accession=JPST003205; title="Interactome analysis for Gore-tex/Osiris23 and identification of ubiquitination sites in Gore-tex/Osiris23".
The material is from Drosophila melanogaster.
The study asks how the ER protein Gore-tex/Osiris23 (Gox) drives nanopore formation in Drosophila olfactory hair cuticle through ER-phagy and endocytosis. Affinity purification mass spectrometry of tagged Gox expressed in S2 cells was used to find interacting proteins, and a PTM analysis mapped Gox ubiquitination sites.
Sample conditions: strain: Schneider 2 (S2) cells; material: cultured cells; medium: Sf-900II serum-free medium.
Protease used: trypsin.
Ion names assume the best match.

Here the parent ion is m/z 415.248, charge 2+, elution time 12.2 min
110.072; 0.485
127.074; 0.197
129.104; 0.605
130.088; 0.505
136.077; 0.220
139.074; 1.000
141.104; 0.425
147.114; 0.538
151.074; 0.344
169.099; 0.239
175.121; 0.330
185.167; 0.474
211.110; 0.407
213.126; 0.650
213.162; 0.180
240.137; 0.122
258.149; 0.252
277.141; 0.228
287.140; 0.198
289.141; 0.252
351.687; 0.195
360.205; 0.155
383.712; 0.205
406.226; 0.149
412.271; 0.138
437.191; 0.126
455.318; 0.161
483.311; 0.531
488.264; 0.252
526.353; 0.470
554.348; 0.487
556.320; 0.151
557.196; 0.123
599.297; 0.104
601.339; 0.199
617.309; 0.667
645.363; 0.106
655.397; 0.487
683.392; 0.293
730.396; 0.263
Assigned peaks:
* 147.11 = y1
* 412.27 = b4
* 483.31 = b5
* 554.35 = b6
* 683.39 = b7
* 129.10 = y1-18
* 130.09 = y1-17
* 258.15 = y2-18
* 526.35 = a6
* 655.40 = a7
Rank 1: RAALAAEK
Confidence in the match: probable, 95%
Mods: none
Matched intensity: 33%
Bond coverage: 4 of 7
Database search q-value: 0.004
Source protein: Large ribosomal subunit protein uL4 (RpL4, P09180)
Protein's organism: Drosophila melanogaster
Stretches of unproven order: R1-L4